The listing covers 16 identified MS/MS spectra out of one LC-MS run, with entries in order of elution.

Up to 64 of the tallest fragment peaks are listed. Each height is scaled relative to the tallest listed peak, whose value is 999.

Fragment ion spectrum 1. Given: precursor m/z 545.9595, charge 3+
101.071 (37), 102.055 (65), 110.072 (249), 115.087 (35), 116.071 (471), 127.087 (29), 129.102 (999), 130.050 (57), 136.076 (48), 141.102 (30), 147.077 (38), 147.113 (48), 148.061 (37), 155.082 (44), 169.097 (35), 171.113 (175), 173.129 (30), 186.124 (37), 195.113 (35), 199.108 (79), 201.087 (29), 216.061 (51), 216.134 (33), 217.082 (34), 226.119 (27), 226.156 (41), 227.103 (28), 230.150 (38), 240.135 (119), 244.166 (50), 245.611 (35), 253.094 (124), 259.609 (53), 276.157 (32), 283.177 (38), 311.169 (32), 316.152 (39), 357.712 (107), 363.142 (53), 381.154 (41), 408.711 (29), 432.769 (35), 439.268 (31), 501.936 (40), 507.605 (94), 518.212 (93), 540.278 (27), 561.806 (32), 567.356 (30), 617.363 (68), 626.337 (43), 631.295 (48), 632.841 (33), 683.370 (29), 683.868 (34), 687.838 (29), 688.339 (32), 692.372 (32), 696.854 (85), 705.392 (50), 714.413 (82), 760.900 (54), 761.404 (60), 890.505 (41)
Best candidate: HDQHLGKTKAFEKP
Probability correct: 0.99
Assignments: 101.071 (immonium Q); 102.055 (immonium E); 110.072 (immonium H); 116.071 (y1); 226.156 (y2-H2O); 244.166 (y2); 253.094 (b2); 259.609 (b4 2+); 316.152 (b5 2+); 363.142 (b3-H2O); 381.154 (b3); 408.711 (b7 2+); 518.212 (b4); 540.278 (precursor-NH3 3+); 631.295 (b5); 688.339 (b12-NH3 2+); 696.854 (b12 2+); 760.900 (b13 2+); 761.404 (b13 2+ M+1)

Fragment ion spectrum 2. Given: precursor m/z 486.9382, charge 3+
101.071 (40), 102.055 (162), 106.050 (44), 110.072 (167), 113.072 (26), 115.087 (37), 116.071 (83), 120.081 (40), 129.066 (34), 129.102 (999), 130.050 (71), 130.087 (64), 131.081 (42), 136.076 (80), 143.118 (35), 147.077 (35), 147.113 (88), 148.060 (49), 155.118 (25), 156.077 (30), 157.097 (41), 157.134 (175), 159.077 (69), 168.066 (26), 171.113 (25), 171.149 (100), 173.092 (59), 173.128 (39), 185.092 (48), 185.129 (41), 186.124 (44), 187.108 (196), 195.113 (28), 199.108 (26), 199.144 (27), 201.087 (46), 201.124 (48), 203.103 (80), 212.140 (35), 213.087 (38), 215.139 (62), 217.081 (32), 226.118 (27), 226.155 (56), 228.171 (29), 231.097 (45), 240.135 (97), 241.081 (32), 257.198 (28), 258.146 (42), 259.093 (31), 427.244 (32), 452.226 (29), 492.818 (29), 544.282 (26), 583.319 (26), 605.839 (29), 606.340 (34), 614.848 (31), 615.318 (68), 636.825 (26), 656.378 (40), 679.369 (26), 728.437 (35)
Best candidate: TEEDKKNVVRLQ
Probability correct: 0.90
Assignments: 101.071 (immonium Q); 102.055 (immonium E); 129.066 (y1-H2O); 130.050 (y1-NH3); 147.077 (y1); 203.103 (a2); 213.087 (b2-H2O); 231.097 (b2); 492.818 (y8 2+); 605.839 (y10-H2O 2+); 606.340 (y10-NH3 2+); 614.848 (y10 2+); 679.369 (y11 2+); 728.437 (y6)

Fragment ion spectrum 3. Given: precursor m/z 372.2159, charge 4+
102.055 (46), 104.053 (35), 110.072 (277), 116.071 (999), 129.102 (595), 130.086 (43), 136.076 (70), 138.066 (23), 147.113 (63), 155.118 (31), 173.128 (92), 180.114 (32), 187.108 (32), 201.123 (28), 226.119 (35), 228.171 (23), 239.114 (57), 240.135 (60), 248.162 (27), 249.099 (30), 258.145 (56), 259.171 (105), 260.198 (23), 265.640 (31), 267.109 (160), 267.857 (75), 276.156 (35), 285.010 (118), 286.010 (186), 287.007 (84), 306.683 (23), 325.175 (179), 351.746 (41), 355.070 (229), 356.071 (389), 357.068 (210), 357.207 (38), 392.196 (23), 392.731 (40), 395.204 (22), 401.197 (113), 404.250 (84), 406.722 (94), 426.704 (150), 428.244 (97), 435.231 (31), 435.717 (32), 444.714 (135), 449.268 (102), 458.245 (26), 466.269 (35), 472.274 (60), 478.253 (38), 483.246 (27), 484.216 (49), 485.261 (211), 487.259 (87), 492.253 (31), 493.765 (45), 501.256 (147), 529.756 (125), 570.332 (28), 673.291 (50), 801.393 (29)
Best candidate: AEREIVRDIKEK
Probability correct: 0.90
Assignments: 102.055 (immonium E); 129.102 (y1-H2O); 130.086 (y1-NH3); 147.113 (y1); 258.145 (y2-H2O); 259.171 (y4 2+); 276.156 (y2); 404.250 (y3); 472.274 (y11 3+); 485.261 (b8 2+)

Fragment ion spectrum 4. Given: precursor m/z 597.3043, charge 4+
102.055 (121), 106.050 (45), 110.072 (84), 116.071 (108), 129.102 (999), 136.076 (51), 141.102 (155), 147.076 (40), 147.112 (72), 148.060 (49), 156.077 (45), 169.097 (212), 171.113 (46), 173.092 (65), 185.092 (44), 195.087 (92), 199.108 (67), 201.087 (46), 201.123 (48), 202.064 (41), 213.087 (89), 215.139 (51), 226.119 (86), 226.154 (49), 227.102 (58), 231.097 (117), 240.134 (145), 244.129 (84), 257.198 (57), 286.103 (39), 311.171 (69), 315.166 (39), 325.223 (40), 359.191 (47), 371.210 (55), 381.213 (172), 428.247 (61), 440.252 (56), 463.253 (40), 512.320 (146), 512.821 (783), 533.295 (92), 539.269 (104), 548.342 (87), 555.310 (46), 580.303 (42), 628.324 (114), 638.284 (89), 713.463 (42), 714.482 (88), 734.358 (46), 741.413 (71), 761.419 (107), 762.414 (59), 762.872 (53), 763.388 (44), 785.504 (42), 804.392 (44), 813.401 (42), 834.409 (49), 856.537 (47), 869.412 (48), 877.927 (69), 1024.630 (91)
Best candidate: KQKQREEQAEPDGTEVADKIS
Probability correct: 0.90
Assignments: 102.055 (immonium E); 106.050 (y1); 201.123 (y2-H2O); 240.134 (b2-NH3); 381.213 (y7 2+); 533.295 (y5); 628.324 (b10 2+); 734.358 (b12 2+); 762.872 (b13 2+); 804.392 (b14-H2O 2+); 813.401 (b14 2+); 869.412 (b15-NH3 2+); 877.927 (b15 2+)

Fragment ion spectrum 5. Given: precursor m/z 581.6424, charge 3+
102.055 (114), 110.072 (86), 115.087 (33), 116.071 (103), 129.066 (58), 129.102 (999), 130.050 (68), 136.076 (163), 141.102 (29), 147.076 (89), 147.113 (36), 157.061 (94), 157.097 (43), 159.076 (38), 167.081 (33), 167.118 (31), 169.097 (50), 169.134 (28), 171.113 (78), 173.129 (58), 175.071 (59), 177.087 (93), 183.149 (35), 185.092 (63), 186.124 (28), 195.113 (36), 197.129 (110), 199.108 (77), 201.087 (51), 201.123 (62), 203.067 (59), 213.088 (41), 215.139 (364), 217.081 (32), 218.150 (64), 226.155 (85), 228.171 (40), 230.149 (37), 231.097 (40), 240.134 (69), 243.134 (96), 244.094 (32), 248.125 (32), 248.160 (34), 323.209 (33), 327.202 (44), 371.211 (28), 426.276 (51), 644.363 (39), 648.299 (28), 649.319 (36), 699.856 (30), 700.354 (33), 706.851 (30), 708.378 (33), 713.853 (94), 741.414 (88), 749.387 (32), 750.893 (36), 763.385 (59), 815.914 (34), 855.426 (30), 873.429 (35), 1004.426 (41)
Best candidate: IEEFKRHVEEEVKA
Probability correct: 0.90
Assignments: 102.055 (immonium E); 110.072 (immonium H); 201.123 (y2-NH3); 215.139 (a2); 218.150 (y2); 243.134 (b2); 713.853 (b11 2+); 750.893 (y12 2+); 763.385 (b12 2+)

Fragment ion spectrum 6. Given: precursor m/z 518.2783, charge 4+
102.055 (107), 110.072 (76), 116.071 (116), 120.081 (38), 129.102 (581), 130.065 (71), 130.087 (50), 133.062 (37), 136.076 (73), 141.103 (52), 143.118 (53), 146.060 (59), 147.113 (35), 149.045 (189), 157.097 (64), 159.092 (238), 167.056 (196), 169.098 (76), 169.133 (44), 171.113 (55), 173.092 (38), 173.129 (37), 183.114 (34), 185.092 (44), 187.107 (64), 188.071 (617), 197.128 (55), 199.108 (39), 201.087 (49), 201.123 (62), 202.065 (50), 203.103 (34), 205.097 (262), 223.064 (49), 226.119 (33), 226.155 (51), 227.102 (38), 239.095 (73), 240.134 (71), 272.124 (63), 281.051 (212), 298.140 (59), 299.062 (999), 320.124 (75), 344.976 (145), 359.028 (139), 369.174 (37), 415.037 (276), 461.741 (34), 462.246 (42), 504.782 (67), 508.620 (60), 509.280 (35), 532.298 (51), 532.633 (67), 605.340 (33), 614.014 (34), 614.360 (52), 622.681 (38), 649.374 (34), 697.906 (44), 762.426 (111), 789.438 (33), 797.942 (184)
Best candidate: KQVKKEVKEEPAEAVGDW
Probability correct: 0.90
Assignments: 102.055 (immonium E); 120.081 (b2-H2O 2+); 159.092 (immonium W); 205.097 (y1); 240.134 (b2-NH3); 320.124 (y2); 508.620 (b13 3+); 532.298 (b14 3+); 532.633 (b14 3+ M+1); 697.906 (b12 2+); 762.426 (b13 2+); 789.438 (b14-NH3 2+); 797.942 (b14 2+)

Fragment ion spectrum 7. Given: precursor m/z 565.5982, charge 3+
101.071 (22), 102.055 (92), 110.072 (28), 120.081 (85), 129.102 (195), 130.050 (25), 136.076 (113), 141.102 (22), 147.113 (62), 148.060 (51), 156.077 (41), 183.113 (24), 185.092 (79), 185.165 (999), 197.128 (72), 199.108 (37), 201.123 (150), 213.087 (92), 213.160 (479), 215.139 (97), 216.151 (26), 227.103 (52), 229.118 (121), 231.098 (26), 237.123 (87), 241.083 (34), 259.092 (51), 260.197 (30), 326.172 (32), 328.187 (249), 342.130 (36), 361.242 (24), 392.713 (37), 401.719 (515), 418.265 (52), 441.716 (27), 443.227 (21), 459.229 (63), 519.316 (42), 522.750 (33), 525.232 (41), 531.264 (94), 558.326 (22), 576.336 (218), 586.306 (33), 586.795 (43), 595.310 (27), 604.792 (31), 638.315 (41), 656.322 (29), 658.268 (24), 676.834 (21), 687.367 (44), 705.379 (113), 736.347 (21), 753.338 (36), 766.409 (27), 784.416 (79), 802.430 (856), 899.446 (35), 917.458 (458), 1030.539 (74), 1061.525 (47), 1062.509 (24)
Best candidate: VEEEFPDLSKHNNH
Probability correct: 0.90
Assignments: 102.055 (immonium E); 110.072 (immonium H); 120.081 (immonium F); 156.077 (y1); 201.123 (a2); 229.118 (b2); 522.750 (y9-NH3 2+); 531.264 (y9 2+); 604.792 (y10 2+); 656.322 (b11 2+); 736.347 (y6); 1061.525 (y9)

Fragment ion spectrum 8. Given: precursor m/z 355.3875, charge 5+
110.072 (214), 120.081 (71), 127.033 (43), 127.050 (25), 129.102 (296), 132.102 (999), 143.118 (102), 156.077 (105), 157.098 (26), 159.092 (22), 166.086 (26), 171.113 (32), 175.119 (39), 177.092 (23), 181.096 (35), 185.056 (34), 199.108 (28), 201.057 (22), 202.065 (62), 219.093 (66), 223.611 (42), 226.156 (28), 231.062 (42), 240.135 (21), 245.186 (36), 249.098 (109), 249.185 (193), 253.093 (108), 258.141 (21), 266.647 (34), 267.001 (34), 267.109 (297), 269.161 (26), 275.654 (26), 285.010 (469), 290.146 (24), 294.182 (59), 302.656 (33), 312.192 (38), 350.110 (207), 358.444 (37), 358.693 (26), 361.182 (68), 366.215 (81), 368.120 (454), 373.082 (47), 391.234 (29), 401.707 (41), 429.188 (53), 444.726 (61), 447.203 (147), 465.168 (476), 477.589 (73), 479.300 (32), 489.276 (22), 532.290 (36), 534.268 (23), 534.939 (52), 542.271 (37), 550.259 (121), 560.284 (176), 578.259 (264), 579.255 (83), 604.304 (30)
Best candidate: AVGDWRKNIEDKADR
Probability correct: 0.90
Assignments: 143.118 (a2); 159.092 (immonium W); 171.113 (b2); 175.119 (y1); 181.096 (y3 2+); 290.146 (y2); 302.656 (y5 2+); 361.182 (y3); 477.589 (y11 3+); 489.276 (y4); 534.939 (y13 3+); 604.304 (y5)

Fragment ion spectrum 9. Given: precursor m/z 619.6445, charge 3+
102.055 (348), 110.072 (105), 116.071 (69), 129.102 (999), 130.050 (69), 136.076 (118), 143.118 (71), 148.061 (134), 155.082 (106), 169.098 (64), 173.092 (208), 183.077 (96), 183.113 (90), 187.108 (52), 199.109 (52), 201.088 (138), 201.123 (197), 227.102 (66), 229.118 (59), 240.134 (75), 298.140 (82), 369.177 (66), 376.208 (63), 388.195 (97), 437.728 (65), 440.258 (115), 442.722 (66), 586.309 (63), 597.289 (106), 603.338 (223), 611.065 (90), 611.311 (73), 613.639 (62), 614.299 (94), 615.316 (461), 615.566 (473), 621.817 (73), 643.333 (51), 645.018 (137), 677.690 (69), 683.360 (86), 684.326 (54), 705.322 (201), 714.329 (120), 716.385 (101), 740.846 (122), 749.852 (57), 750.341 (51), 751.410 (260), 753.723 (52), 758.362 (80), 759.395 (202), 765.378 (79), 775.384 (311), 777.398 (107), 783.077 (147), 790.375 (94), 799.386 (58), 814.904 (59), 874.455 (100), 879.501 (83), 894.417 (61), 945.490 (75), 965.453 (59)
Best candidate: EVKEEPAEAVGDWRKN
Probability correct: 0.90
Assignments: 102.055 (a1); 201.123 (a2); 229.118 (b2); 298.140 (int EPA); 369.177 (int PAEA); 388.195 (y6 2+); 437.728 (y7 2+); 586.309 (y4-NH3); 597.289 (b5-H2O); 603.338 (y4); 613.639 (precursor-H2O 3+); 621.817 (y11 2+); 758.362 (y6-NH3); 765.378 (b7-H2O); 775.384 (y6); 790.375 (b14-NH3 2+); 814.904 (y14 2+); 874.455 (y7); 894.417 (b8-H2O); 945.490 (y8); 965.453 (b9-H2O)

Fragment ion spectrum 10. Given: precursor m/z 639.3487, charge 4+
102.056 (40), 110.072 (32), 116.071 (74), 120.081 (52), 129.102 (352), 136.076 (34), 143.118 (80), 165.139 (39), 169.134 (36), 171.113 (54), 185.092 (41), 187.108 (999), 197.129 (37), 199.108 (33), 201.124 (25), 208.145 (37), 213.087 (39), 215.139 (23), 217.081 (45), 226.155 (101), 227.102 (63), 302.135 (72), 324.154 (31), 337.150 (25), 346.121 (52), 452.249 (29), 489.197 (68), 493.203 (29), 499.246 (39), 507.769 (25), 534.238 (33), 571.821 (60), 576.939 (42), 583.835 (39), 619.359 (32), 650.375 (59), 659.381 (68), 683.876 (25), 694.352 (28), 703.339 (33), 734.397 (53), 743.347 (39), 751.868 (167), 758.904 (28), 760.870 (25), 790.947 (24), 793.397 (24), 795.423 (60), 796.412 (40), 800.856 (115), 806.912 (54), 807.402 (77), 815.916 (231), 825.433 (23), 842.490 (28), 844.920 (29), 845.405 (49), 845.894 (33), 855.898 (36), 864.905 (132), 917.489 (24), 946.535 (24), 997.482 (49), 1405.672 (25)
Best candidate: VAPEEHPTLLTEAPLNPKANREK
Probability correct: 0.90
Assignments: 102.056 (immonium E); 110.072 (immonium H); 129.102 (y1-H2O); 143.118 (a2); 171.113 (b2); 583.835 (y10 2+); 619.359 (y11 2+); 683.876 (y12 2+); 734.397 (y13 2+); 790.947 (y14 2+); 795.423 (y21 3+); 842.490 (y7); 946.535 (y17 2+)

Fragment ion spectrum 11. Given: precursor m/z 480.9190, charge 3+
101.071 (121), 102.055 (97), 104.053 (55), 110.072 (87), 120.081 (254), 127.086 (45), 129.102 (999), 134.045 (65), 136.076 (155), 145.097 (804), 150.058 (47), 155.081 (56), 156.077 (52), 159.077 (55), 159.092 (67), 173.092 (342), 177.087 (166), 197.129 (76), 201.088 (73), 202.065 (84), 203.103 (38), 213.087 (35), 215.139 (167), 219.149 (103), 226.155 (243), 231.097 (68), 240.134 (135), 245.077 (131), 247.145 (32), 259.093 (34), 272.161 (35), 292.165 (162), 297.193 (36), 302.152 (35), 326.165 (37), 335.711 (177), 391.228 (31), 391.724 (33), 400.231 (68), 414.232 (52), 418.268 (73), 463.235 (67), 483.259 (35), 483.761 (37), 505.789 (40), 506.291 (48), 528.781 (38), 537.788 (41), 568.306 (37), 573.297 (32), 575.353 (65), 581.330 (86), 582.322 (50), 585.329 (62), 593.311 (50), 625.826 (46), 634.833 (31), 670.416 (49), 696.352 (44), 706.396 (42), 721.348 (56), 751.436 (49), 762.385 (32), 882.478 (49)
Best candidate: TAEEKMGIYKLTG
Probability correct: 0.99
Assignments: 102.055 (immonium E); 104.053 (immonium M); 136.076 (immonium Y); 145.097 (a2); 155.081 (b2-H2O); 159.077 (y2-H2O); 173.092 (b2); 177.087 (y2); 272.161 (y3-H2O); 302.152 (int MGI); 418.268 (y4); 505.789 (y9 2+); 506.291 (y9 2+ M+1); 581.330 (y5); 625.826 (y11-H2O 2+); 634.833 (y11 2+); 751.436 (y7); 882.478 (y8)

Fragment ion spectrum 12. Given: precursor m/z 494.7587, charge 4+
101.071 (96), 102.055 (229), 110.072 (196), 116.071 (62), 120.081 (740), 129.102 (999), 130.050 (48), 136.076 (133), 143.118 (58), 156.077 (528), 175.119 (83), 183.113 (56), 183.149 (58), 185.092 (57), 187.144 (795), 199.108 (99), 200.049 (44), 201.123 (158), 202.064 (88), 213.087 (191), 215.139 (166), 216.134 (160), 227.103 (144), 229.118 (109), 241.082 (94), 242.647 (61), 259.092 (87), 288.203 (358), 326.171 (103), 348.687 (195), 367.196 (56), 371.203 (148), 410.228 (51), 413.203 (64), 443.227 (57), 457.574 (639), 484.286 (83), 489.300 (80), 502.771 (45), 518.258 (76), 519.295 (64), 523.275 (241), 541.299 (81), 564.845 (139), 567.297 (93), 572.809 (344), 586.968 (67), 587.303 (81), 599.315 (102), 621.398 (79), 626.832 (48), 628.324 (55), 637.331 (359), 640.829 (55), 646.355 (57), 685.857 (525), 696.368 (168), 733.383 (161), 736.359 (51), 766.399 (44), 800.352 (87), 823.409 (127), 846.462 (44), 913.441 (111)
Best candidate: KLNYKVEEEFPDLSKH
Probability correct: 0.99
Assignments: 102.055 (immonium E); 110.072 (immonium H); 120.081 (immonium F); 136.076 (immonium Y); 156.077 (y1); 242.647 (y4 2+); 326.171 (int PDL); 348.687 (y6 2+); 371.203 (y3); 413.203 (int PDLS); 484.286 (y4); 502.771 (b8 2+); 519.295 (b4); 541.299 (int PDLSK); 567.297 (b9 2+); 599.315 (y5); 640.829 (b10 2+); 696.368 (y6)

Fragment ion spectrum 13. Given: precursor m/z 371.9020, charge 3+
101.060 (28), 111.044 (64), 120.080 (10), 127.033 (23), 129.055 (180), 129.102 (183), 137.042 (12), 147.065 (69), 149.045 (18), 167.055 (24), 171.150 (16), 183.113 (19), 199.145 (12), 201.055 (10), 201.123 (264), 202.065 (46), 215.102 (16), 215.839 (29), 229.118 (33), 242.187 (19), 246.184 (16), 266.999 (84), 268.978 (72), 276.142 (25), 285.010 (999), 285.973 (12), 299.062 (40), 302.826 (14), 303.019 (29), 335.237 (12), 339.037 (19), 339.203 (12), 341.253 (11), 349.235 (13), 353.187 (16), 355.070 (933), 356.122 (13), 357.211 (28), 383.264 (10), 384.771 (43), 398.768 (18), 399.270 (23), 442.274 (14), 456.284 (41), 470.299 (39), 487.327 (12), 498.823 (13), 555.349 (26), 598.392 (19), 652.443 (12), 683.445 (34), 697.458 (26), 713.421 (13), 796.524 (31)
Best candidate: DLKIKVVDLA
Probability correct: 0.90
Assignments: 201.123 (a2); 229.118 (b2); 339.203 (b3-H2O); 349.235 (b6 2+); 357.211 (b3); 398.768 (b7 2+); 456.284 (b8 2+); 470.299 (b4); 598.392 (b5); 697.458 (b6); 796.524 (b7)

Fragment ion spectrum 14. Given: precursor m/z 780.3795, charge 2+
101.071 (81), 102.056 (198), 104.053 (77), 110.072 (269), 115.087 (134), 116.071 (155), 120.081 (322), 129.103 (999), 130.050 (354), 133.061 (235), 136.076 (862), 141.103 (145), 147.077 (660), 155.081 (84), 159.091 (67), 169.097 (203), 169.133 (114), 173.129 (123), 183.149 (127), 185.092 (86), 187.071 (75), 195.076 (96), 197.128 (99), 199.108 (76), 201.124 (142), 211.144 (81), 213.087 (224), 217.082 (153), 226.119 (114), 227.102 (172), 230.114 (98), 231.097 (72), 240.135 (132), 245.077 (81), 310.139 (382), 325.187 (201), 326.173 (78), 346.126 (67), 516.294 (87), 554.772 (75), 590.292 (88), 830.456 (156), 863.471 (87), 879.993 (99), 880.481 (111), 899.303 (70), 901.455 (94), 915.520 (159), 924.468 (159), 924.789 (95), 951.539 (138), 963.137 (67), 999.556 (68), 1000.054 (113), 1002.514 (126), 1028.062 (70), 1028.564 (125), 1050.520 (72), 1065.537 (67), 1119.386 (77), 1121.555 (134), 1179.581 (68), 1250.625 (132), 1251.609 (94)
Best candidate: APPHIFSISDNAYQ
Probability correct: 0.99
Assignments: 101.071 (immonium Q); 110.072 (immonium H); 120.081 (immonium F); 130.050 (y1-NH3); 136.076 (immonium Y); 141.103 (a2); 147.077 (y1); 169.097 (b2); 310.139 (y2); 516.294 (b5); 590.292 (b11 2+); 863.471 (b8); 1065.537 (b10); 1179.581 (b11); 1250.625 (b12)

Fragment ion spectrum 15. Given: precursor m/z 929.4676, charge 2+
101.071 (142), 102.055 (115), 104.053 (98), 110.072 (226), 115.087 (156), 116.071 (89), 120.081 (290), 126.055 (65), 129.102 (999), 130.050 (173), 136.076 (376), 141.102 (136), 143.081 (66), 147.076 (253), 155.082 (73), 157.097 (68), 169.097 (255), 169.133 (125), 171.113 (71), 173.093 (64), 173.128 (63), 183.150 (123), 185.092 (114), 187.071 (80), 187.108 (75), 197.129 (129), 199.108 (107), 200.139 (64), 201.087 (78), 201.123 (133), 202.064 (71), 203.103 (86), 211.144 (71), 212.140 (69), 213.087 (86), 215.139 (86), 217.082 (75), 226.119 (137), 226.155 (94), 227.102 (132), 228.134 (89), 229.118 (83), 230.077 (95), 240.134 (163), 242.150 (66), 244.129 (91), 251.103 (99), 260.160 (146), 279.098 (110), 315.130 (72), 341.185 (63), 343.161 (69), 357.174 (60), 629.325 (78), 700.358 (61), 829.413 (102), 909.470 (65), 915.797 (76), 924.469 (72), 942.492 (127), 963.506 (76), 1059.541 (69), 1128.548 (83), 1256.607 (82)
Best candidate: KQADSVAELGEQIDNLQ
Probability correct: 0.99
Assignments: 101.071 (immonium Q); 102.055 (immonium E); 130.050 (y1-NH3); 147.076 (y1); 240.134 (b2-NH3); 242.150 (y2-H2O); 260.160 (y2); 357.174 (y3-NH3); 629.325 (b6); 700.358 (b7); 829.413 (b8); 924.469 (b9-H2O); 942.492 (b9); 1128.548 (b11); 1256.607 (b12)

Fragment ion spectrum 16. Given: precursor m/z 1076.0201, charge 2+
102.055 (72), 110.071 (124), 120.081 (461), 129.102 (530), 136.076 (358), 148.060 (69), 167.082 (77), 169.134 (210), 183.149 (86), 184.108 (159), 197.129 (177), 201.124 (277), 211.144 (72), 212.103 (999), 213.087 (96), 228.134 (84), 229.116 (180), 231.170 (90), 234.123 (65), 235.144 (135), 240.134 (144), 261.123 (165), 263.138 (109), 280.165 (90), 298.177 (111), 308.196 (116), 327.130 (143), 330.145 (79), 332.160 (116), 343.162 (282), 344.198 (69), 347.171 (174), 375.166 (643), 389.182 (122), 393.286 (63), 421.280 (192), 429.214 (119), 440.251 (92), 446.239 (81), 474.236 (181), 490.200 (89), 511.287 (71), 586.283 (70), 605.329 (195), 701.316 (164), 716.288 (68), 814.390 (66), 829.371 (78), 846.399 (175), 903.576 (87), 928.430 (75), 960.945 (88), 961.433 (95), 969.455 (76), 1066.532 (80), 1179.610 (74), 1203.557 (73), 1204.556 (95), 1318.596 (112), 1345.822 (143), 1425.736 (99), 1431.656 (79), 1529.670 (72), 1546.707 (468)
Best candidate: DLNFENLKGGDDLDPNYVL
Probability correct: 0.90
Assignments: 102.055 (immonium E); 120.081 (immonium F); 136.076 (immonium Y); 201.124 (a2); 229.116 (b2); 231.170 (y2); 327.130 (int DPN); 343.162 (b3); 375.166 (int PNY); 474.236 (int PNYV); 605.329 (y5); 716.288 (b6-NH3); 829.371 (b7-NH3); 846.399 (b7); 960.945 (b17 2+); 1203.557 (b11); 1204.556 (b11 M+1); 1318.596 (b12); 1431.656 (b13); 1529.670 (b14-NH3); 1546.707 (b14)

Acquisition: Species sampled: Siniperca chuatsi. Conditions of this sample: material: fermented fish (Chouguiyu); treatment: spontaneous fermentation; time: 8 days fermentation; extract: peptide extract (0.01 M HCl, ethanol deproteinised). These peptides were analyzed without prior protease digestion. Fragmentation: HCD; instrument: Q Exactive HF.